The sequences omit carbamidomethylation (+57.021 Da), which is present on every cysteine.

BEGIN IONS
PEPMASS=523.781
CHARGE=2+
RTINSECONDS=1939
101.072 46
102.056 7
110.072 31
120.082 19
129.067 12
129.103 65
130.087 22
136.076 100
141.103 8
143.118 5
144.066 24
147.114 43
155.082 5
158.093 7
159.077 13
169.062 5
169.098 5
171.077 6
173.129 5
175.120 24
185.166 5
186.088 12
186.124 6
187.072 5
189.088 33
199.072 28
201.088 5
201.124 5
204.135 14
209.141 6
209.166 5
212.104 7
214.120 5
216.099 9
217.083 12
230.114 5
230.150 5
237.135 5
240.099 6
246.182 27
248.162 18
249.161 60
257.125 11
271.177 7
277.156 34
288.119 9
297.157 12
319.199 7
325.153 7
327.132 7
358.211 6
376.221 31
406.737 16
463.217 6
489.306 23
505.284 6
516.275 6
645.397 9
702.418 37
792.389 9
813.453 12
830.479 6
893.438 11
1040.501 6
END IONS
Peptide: DTQGGVLGATK
Match probability: 99%
Modified residues: none | Calculated mass: 1045.5404 Da | Backbone bonds with an ion: 8 of 10 | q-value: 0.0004 | Neutral mass: 1045.547 Da | Order taken from the database: D1-T2, G5-V6
Peak annotations:
129.103,y1-H2O
101.072,imm Q
147.114,y1
702.418,y8
189.088,a2
376.221,y4
199.072,b2-H2O
489.306,y5
130.087,y1-NH3
248.162,y2
406.737,y9-H2O^2
217.083,b2
813.453,y9-NH3
645.397,y7
327.132,b3-H2O
212.104,internal GAT-H2O
319.199,y3
830.479,y9
358.211,y4-H2O
230.114,internal GAT
230.150,y2-H2O
214.120,internal GGV

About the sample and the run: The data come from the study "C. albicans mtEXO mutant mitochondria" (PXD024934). This one is from Candida albicans. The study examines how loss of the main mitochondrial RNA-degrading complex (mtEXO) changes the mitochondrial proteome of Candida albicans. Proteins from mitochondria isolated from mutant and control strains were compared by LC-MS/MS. The sample: material: isolated mitochondria; extract: FASP trypsin digest. Digestion of the proteins employed trypsin. MS instrument: LTQ Orbitrap Elite | fragmentation: HCD.